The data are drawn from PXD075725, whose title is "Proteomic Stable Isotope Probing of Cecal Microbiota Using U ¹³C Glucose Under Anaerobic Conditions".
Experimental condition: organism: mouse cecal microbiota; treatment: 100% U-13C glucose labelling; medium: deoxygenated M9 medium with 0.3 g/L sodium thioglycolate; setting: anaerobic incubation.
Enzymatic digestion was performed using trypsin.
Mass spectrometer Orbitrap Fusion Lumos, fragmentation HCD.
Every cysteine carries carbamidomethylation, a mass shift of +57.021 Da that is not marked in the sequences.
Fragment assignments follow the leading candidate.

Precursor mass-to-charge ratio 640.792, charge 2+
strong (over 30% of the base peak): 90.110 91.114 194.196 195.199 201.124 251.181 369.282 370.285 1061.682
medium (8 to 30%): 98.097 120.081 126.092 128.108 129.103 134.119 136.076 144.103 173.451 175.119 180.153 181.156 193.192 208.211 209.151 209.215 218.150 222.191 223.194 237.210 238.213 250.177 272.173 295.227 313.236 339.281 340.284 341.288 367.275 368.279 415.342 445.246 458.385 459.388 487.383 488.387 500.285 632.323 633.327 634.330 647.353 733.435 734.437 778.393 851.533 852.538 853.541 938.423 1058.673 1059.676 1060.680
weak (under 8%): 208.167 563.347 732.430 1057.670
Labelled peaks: y1 175.119 | y4 500.285 | y5 647.353 | y6 778.393 | y7 938.423 | a2 201.124 | Imm-F 120.081
First choice: DINCMFPIDR - strong, 90%
Modified residues: only the fixed ones
Elemental formula: C54H85N15O17S2
Monoisotopic mass: 1279.5689 Da
Intensity explained: 10%
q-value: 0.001
Neutral mass: 1279.569 Da
Order not fixed by the main ion series: D1-N3, P7-D9